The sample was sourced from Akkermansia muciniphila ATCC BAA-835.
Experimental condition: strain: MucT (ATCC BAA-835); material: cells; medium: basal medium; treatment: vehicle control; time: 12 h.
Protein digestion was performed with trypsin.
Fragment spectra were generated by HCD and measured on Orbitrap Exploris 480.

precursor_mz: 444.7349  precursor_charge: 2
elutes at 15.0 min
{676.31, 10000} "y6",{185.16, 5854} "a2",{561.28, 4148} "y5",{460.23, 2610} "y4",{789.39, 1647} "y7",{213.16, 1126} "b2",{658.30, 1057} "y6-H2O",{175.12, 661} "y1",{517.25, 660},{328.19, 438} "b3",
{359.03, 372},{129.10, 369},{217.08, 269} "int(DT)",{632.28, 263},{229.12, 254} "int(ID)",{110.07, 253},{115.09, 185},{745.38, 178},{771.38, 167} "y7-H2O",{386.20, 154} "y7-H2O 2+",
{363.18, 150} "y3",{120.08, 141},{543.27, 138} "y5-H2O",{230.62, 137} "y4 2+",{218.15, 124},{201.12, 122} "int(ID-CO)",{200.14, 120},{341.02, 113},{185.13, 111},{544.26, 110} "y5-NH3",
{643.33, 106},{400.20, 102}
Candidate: VIDTPGMR, 99%
PTMs: none; Error: +2.0 ppm; Matched intensity: 90%; Backbone bonds with an ion: 6 of 7; Taxon: Akkermansia muciniphila; Stretches of unproven order: G6-M7